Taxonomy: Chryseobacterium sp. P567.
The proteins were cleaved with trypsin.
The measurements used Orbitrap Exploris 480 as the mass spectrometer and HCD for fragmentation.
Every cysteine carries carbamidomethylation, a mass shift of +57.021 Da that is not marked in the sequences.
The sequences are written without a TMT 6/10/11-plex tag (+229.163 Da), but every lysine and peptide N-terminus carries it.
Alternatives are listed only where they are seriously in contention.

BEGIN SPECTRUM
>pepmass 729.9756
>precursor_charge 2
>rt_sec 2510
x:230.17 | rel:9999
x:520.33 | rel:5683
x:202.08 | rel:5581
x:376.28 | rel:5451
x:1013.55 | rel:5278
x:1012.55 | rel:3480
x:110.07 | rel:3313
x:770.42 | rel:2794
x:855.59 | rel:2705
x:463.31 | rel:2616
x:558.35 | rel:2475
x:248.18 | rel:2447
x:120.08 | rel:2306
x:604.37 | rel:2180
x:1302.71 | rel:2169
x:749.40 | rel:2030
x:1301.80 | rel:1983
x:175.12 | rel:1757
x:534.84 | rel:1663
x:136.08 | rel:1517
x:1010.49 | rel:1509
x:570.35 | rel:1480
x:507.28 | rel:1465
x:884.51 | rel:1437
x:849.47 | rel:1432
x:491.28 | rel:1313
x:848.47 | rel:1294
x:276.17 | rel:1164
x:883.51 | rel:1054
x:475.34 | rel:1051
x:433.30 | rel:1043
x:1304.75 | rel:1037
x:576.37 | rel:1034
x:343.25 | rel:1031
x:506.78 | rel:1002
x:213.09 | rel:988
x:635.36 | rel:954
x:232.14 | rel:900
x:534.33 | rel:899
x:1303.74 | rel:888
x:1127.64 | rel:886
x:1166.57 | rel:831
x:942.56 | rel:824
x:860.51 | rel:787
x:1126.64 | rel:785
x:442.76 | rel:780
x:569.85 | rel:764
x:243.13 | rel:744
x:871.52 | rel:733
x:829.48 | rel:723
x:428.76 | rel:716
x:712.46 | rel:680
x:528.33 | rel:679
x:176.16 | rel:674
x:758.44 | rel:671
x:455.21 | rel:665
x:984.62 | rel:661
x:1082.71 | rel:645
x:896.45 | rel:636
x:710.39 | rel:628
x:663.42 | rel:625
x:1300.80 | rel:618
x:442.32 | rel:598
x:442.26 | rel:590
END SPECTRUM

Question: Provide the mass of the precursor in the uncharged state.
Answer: That works out to 1457.937 Da: (m/z − 1.00728) × 2.

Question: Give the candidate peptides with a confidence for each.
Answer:
1) FGGLPGLIVK - 99%

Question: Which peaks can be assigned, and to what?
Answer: [(120.08, "immonium F"), (230.17, "whole tag"), (376.28, "y1"), (475.34, "y2"), (491.28, "b3"), (576.37, "a4"), (604.37, "b4"), (758.44, "b6"), (855.59, "y6"), (871.52, "b7"), (1082.71, "y9")]